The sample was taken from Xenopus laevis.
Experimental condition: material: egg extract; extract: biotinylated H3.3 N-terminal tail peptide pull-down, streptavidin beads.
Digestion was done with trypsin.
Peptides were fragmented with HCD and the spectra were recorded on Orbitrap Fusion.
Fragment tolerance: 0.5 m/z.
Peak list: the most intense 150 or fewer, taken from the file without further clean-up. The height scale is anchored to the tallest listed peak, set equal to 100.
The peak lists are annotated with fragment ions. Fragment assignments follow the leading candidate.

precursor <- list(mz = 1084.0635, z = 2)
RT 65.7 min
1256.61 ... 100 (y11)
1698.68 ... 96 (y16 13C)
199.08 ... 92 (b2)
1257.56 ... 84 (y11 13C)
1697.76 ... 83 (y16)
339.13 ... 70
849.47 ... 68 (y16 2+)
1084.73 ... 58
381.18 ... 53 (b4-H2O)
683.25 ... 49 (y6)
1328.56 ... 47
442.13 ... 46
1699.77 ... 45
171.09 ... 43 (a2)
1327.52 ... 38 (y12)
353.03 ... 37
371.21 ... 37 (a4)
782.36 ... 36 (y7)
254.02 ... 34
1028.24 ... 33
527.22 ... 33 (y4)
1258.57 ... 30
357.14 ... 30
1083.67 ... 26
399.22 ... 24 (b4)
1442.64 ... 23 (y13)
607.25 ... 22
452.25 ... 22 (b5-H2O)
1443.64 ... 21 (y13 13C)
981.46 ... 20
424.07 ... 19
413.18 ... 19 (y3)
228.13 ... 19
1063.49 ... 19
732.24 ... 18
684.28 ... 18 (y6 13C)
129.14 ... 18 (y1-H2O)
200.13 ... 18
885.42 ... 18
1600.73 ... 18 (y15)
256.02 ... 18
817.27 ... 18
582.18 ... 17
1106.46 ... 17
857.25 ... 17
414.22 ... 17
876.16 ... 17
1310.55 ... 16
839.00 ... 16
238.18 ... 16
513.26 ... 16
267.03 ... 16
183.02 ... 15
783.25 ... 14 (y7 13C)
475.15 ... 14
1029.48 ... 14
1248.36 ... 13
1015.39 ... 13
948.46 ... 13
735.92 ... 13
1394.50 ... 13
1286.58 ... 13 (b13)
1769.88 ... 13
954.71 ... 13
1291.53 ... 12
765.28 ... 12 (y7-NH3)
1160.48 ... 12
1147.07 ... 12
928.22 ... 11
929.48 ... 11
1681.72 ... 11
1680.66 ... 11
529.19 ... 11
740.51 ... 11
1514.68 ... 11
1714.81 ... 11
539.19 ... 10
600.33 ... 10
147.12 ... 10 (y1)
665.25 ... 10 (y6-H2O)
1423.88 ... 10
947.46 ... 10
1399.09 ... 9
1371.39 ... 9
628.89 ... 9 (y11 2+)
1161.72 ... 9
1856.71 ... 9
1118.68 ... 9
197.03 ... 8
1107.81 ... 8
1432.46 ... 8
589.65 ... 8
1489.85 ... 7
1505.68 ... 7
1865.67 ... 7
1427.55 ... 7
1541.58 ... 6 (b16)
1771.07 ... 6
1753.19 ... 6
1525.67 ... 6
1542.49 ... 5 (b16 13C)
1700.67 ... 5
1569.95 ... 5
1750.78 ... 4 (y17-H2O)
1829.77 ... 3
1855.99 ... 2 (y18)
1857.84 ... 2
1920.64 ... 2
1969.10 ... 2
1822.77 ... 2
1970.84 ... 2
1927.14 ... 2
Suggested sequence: VVISAPSADAPMFVVGVNHEK
Probability: 99%
Modifications: none
Chemical formula: C97H155N25O29S
Monoisotopic mass: 2166.1143 Da
Precursor error: -0.9 ppm
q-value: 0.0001
Neutral mass: 2166.112 Da
Order not shown by the fragments: S7-A8, P11-F13, H19-E20